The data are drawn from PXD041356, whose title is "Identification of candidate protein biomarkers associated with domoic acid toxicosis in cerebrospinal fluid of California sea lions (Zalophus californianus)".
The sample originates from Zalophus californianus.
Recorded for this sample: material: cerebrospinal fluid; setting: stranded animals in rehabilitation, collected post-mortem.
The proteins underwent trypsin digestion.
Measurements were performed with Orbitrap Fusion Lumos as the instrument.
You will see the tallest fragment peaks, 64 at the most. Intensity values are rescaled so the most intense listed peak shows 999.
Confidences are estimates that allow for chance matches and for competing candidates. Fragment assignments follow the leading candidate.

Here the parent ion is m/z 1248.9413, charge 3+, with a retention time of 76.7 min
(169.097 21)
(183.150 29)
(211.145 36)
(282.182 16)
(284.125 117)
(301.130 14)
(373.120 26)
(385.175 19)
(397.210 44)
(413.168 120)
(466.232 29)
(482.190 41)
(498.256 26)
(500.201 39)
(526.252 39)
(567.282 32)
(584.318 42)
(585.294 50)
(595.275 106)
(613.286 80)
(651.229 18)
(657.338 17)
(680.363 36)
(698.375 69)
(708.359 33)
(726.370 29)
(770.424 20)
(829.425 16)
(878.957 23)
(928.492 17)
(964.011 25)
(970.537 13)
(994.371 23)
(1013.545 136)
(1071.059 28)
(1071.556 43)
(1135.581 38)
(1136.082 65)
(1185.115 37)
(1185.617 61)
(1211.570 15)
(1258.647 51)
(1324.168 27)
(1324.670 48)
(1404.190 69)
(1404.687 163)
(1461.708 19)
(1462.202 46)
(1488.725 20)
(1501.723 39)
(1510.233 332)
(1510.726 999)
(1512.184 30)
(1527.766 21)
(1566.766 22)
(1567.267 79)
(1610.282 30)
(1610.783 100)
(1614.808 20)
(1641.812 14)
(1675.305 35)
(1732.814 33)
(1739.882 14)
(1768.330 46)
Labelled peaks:
mz,ion
584.318,y_6
829.425,y_15^2
878.957,y_16^2 +V
928.492,y_17^2 +V
964.011,y_18^2 +A
1013.545,y_19^2 +V
1071.059,y_20^2 +D
1135.581,y_21^2 +E
1185.115,y_22^2 +V
1258.647,y_23^2 +F
1324.168,y_24^2 +M
1404.190,y_25^2 +C(cam)
1461.708,y_26^2 +D
1510.233,y_27^2 +P
1566.766,y_28^2 +L
1610.282,y_29^2 +S
211.145,b_2 +LP
282.182,b_3 +A
397.210,b_4 +D
526.252,b_5 +E
613.286,b_6 +S
726.370,b_7 +L
1739.882,y_16-17
1501.723,y_27-17^2
595.275,b_6-18
708.359,b_7-18
183.150,a_2
498.256,a_5
585.294,a_6
698.375,a_7
284.125,PAD internal
373.120,PDC(cam) internal
413.168,PADE internal
500.201,PADES internal
651.229,PDC(cam)MF internal
1071.556,y_20^2 iso1
1136.082,y_21^2 iso1
1185.617,y_22^2 iso1
1324.670,y_24^2 iso1
1404.687,y_25^2 iso1
1462.202,y_26^2 iso1
1510.726,y_27^2 iso1
1567.267,y_28^2 iso1
1610.783,y_29^2 iso1
Candidate sequences:
- LPADESLPDC(cam)MFVEDVAVVC(cam)EETALITRPGAPSR: firm
PTMs: carbamidomethylation on C10 and carbamidomethylation on C20
Share of listed intensity explained: 87%
Bond coverage: 19 of 33
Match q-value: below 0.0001
Protein match: N(G),N(G)-dimethylarginine dimethylaminohydrolase 1 isoform X1 (DDAH1, A0A6J2B8N5)
Protein positions: 65-98
Taxon: Zalophus californianus
Measured neutral mass: 3743.802 Da